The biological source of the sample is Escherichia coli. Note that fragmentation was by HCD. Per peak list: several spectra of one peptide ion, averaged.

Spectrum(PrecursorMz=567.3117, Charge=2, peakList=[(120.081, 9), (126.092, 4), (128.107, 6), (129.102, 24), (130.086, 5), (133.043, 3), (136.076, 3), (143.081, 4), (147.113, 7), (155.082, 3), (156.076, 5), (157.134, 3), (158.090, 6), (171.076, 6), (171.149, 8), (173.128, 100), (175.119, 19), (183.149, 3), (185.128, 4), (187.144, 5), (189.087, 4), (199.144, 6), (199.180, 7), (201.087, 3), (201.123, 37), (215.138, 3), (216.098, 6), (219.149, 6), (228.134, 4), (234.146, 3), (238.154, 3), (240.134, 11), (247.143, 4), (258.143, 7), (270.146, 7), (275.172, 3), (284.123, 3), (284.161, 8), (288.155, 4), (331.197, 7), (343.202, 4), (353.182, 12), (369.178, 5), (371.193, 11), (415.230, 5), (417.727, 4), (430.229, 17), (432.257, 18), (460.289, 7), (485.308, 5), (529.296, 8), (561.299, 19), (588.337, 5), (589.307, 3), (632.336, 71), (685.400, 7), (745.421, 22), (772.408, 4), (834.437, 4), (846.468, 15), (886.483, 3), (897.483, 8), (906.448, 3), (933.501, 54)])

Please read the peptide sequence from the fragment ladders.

Precursor neutral mass is 1132.609 Da (m/z 567.3117, charge state 2+).

y ladder from the C-terminus, baseline water + proton = 19.018:
y1 175.119: +156.101 = R
y3 432.257: +257.138 = a gap (could be E + K, or R + T, in either order)
y4 561.299: +129.042 = E
y5 632.336: +71.037 = A
y6 745.421: +113.085 = L/I
y7 846.468: +101.047 = T
y8 933.501: +87.033 = S
Going from the last y ion to the whole peptide (MH+): 200.12 = a gap (could be L/I + S, or T + V, in either order)

Series: b; read from: N-terminus; start: a proton (1.007):
b2 201.123: +200.116 = a gap (could be L/I + S, or T + V, in either order)
b3 288.155: +87.032 = S

Together the steps give (200.116 Da)STLAE(257.138 Da)R, with each open stretch written as its mass. L stands for leucine or isoleucine, which have the same mass.

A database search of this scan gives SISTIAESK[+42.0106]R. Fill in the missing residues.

- SI: calculated 200.116, observed 200.116
- SK[+42.0106]: calculated 257.138, observed 257.138
Peptide mass: 1132.609 Da (calculated).

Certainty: confident
Peak identities: 175.119: y1, 432.257: y3, 561.299: y4, 632.336: y5, 745.421: y6, 846.468: y7, 933.501: y8, 201.123: b2, 288.155: b3, 158.090: y1-17, 415.230: y3-17, 270.146: b3-18, 371.193: b4-18, 173.128: a2, 157.134: internal-IA-28, 171.076: internal-ST-18, 185.128: internal-IA, 187.144: internal-TI-28, 189.087: internal-ST, 201.087: internal-AE, 215.138: internal-TI, 240.134: internal-SK[+42.0106]-18, 258.143: internal-SK[+42.0106], 126.092: Imm-K(ac)-17